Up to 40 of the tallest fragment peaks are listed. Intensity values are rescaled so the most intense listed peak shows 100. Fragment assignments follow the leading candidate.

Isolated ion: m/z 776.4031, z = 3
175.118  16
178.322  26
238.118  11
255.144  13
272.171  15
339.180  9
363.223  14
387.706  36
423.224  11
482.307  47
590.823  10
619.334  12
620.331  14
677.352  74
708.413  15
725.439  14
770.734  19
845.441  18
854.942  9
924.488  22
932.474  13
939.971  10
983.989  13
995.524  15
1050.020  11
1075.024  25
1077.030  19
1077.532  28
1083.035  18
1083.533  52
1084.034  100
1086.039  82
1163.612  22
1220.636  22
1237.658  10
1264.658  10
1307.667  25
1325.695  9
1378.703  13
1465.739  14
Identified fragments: 175.118 -> y_1, 255.144 -> y_2-NH3, 272.171 -> y_2, 363.223 -> y_6++, 482.307 -> y_4, 590.823 -> y_11++, 619.334 -> y_12++, 620.331 -> b_5, 677.352 -> b_6, 708.413 -> y_6-NH3, 725.439 -> y_6, 770.734 -> precursor-NH3+++, 845.441 -> b_8, 924.488 -> y_8-NH3, 932.474 -> b_9, 939.971 -> y_21++, 995.524 -> y_9-NH3, 1163.612 -> y_11-NH3, 1220.636 -> y_12-NH3, 1237.658 -> y_12, 1307.667 -> y_13-NH3, 1378.703 -> y_14-NH3, 1465.739 -> y_15-NH3
Best hit: (+304.21)-GSGGGGPASASGPAASESRPLPR
How sure: 99%
Other candidates: none in contention
Modifications: a TMTpro tag on the N-terminus
Calculated mass: 2326.1950 Da
Mass error: -3.2 ppm
Explained intensity: 49%
Bonds covered: 11 of 22
From protein: TAF6-like RNA polymerase II p300/CBP-associated factor-associated factor 65 kDa subunit 6L (TAF6L, Q9Y6J9)
Protein positions: 504-526
Protein's organism: Homo sapiens
Order taken from the database: G1-S2, P7-A8, A10-S11, P13-E17, S18-R19, P20-L21

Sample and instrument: The sample is from Homo sapiens. Conditions of this sample: strain: SK-N-BE(2)C; material: cells; medium: DMEM with 10% fetal bovine serum; mixed conditions: Regorafenib vs DMSO vehicle, DHODH shRNA knockdown vs LacZ control; fraction: fraction 7. For digestion, trypsin was used. Fragmentation by HCD; spectra measured on Orbitrap Fusion Lumos.